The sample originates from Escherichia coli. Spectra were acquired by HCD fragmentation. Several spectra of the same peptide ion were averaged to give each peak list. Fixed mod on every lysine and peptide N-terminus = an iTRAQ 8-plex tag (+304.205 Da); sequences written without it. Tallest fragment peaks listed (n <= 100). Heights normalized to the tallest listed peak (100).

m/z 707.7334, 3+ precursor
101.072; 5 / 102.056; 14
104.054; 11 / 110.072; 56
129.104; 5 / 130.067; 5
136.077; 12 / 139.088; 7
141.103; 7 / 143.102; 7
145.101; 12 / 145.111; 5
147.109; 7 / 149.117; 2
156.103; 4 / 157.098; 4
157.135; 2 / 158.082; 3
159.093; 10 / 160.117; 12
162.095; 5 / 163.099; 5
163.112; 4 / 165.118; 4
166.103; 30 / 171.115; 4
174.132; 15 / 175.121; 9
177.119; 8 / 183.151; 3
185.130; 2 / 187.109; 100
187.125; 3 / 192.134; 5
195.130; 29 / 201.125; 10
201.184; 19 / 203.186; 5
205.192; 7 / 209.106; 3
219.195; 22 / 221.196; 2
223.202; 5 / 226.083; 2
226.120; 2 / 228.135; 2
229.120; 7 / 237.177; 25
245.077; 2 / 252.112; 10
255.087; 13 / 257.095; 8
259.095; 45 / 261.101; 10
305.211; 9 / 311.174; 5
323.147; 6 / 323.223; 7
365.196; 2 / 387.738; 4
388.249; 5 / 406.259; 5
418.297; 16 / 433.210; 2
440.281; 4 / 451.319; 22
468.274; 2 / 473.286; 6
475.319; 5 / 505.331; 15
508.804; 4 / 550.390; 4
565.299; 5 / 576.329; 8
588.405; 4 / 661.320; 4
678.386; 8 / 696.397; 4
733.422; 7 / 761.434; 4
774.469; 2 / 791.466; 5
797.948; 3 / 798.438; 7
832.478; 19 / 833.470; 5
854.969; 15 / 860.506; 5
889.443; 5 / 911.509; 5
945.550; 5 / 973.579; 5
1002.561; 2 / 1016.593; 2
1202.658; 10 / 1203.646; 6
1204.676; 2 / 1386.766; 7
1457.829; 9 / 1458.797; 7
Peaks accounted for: 102.056 -> imm(E); 110.072 -> imm(H); 187.109 -> y2; 305.211 -> whole tag; 323.147 -> int AHN; 365.196 -> int HNL; 418.297 -> b1; 475.319 -> b2; 588.405 -> b3; 797.948 -> b13++; 832.478 -> b5; 833.470 -> b5 13C; 854.969 -> b14++; 911.509 -> b15++; 945.550 -> b6; 1016.593 -> b7; 1202.658 -> b9; 1203.646 -> b9 13C; 1386.766 -> b11; 1457.829 -> b12
Sequences that fit:
1. LGLEDIAADLAAHNLLPA (0.99)
PTMs: only the fixed ones; Elemental formula: C88[13C]7H157N24[15N]O29; Intensity explained: 33%; Bonds covered: 13 of 17; Source protein: Uncharacterized oxidoreductase YdhV (ydhV, P76192); Order taken from the database: E4-D5, A8-D9, L10-A11, P17-A18